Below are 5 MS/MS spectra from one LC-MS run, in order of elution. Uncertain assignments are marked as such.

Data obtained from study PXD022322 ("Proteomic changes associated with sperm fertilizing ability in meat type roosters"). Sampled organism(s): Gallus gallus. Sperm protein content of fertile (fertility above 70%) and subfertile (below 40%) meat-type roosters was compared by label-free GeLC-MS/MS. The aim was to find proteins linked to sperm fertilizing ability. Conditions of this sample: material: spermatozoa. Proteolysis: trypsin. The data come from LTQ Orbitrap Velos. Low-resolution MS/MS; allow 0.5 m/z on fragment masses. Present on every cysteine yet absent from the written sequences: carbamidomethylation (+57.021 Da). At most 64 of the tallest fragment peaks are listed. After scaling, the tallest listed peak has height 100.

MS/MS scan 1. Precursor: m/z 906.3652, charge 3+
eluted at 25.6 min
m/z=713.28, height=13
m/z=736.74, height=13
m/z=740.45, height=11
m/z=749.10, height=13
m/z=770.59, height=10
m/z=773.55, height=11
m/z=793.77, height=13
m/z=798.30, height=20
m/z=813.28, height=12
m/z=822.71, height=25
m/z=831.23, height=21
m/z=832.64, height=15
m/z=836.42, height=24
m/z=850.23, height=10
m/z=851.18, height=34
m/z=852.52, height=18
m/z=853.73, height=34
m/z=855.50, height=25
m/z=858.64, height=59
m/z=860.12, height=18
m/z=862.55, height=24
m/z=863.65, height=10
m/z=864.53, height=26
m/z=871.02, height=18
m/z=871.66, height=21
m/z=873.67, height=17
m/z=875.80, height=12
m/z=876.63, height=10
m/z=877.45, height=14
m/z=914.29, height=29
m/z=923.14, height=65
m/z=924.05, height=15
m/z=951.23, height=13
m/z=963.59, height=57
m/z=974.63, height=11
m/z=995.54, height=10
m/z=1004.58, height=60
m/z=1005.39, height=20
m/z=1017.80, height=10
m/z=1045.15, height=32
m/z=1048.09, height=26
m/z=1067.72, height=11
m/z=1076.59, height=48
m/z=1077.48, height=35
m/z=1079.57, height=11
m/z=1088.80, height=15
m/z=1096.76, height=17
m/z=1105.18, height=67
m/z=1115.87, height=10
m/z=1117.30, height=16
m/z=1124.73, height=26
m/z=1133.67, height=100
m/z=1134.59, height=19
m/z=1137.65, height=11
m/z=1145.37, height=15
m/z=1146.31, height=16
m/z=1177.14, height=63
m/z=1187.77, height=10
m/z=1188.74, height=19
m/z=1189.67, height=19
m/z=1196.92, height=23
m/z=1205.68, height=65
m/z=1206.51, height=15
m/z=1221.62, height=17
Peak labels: -
Putative peptide: DGCTEQESQPCAFIGIGNSDQEM[Oxidation]Q - 0.40; or something unlisted - 0.60

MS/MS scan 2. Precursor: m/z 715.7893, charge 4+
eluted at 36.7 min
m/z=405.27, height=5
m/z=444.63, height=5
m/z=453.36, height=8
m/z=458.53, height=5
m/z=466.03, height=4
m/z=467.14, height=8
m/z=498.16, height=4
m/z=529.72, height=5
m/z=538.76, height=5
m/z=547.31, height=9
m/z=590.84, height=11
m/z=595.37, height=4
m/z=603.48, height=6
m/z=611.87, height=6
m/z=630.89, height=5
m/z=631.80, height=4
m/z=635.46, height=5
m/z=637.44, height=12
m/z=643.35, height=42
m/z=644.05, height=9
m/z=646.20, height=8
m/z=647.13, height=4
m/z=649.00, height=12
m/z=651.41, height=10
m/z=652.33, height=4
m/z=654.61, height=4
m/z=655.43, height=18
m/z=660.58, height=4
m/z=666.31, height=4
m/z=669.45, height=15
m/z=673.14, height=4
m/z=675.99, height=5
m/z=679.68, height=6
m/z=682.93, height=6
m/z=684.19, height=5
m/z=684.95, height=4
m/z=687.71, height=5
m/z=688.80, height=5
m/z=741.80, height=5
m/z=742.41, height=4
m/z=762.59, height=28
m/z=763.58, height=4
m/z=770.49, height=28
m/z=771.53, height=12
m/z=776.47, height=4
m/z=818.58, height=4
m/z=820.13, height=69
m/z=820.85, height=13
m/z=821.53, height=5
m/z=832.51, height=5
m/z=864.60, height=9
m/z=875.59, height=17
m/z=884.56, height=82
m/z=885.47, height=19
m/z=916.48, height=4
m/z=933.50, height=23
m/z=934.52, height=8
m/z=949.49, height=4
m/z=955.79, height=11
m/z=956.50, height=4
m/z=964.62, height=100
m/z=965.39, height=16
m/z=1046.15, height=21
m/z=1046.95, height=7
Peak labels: y3 (498.16), y4 (635.46), y7 (949.49), y9^2 (590.84), y10^2 (655.43), y12^2 (762.59), y13^2 (820.13), y14^2 (884.56), y15^2 (964.62), y15^3 (643.35), y16^2 (1046.15), b7 (770.49), b8 (933.50), b11^2 (669.45), b13^2 (776.47), y14-18^2 (875.59), b4-17 (453.36), b8-17 (916.48), b9^2 or y13^3 (547.31), b7 iso1 (771.53), b8 iso1 (934.52)
Putative peptide: ALREDNAYCEDVDECAEGQHYCR - 0.99
Calculated monoisotopic mass: 2859.1283 Da | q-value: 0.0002

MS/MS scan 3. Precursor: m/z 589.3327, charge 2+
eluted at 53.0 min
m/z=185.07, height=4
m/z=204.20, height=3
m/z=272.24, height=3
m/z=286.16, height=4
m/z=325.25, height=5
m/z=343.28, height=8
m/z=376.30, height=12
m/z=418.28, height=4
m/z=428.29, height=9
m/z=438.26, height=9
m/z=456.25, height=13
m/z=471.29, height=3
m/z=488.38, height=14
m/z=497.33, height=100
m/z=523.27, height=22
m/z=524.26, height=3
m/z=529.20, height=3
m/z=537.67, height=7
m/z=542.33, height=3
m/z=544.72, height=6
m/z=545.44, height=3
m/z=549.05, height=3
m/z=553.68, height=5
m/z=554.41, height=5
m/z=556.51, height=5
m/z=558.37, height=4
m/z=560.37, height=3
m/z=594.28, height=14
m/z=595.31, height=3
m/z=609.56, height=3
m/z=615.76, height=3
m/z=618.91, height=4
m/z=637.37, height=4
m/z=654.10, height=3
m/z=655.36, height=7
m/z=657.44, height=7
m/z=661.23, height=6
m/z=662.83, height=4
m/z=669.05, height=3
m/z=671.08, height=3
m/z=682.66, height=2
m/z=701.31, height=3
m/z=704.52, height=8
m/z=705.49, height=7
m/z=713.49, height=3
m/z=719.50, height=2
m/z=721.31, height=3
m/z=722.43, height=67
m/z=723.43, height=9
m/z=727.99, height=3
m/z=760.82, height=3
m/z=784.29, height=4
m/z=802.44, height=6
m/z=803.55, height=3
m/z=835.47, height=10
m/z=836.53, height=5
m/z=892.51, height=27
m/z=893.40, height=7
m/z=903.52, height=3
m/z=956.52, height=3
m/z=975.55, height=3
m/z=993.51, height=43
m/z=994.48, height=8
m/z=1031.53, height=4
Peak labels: y2 (204.20), y4 (376.30), y5 (523.27), y6 (594.28), y7 (722.43), y8 (835.47), y8^2 (418.28), y9 (892.51), y10 (993.51), y10^2 (497.33), b2 (185.07), b3 (286.16), b4 (343.28), b5 (456.25), b7 (655.36), b8 (802.44), b9 (903.52), b11 (1031.53), y10-18 (975.55), y10-18^2 (488.38), b4-18 (325.25), b5-18 (438.26), b7-18 (637.37), b10-18 (956.52), a5 (428.29), y5 iso1 (524.26), y6 iso1 (595.31), y7 iso1 (723.43), b8 iso1 (803.55), y8 iso1 (836.53), y9 iso1 (893.40), y10 iso1 (994.48)
Putative peptide: AITGIQAFTAGK - 0.99
Calculated monoisotopic mass: 1176.6503 Da | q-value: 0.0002

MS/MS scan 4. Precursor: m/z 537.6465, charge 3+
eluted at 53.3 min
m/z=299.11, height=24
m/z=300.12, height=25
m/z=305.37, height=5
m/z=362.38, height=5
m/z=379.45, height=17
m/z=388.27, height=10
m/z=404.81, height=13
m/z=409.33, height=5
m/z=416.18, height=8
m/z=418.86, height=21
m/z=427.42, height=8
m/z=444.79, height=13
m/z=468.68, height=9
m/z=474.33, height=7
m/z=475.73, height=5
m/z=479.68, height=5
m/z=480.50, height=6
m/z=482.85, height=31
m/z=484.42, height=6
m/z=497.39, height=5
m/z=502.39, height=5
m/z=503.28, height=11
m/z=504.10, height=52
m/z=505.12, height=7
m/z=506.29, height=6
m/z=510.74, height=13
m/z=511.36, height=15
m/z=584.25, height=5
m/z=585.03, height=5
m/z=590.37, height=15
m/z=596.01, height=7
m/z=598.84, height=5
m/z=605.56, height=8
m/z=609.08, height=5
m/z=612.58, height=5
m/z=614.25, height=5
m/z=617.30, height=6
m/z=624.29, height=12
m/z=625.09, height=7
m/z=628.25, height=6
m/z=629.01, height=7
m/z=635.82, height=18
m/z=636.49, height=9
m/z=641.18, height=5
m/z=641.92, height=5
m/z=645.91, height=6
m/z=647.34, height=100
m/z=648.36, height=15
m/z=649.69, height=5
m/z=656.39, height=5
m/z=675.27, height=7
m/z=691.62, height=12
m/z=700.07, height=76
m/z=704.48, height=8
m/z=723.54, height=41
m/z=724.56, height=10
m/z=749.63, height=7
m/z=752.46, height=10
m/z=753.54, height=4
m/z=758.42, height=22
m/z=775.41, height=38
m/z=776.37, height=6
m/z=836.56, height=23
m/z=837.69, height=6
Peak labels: y6 (590.37), y7 (647.34), y8 (775.41), y8^2 (388.27), y9^2 (444.79), y12^2 (635.82), y13^2 (700.07), y14^2 (749.63), b6 (723.54), b7 (836.56), b7^2 (418.86), b8^2 (482.85), b9^2 (511.36), b13^2 (704.48), y8-17 (758.42), y7 iso1 (648.36), b6 iso1 (724.56), y8 iso1 (776.37), b7 iso1 (837.69)
Putative peptide: LVKPVWIQGGDITGK - 0.99
Calculated monoisotopic mass: 1609.9192 Da | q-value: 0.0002

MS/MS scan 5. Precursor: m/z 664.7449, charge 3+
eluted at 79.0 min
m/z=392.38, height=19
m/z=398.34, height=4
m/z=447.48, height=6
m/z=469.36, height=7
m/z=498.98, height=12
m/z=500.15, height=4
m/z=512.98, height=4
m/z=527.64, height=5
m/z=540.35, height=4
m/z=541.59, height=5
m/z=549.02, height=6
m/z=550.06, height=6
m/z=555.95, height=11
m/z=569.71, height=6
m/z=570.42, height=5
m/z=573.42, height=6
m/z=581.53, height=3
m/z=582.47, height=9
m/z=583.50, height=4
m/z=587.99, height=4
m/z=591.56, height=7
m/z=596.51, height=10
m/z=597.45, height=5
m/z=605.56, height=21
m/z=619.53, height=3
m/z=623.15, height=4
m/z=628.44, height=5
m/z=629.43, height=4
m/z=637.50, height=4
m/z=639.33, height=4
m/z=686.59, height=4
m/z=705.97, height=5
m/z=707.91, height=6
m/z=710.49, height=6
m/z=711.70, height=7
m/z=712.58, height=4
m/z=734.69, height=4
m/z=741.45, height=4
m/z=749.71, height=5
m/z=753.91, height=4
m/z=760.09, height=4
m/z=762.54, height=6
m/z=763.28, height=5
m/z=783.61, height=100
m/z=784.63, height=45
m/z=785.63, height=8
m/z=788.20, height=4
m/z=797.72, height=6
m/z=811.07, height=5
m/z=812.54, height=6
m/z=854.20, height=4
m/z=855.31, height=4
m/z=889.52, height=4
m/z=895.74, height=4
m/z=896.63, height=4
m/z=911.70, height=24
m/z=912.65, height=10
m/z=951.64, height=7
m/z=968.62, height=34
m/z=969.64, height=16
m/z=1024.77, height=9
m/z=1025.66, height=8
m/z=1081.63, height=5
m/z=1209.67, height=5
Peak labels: y13^2 (783.61), b6 (596.51), b8 (889.52), b10^2 (570.42), b6 iso1 (597.45)
Putative peptide: AQLLLGRHLHALPLRQR - 0.75; or something unlisted - 0.25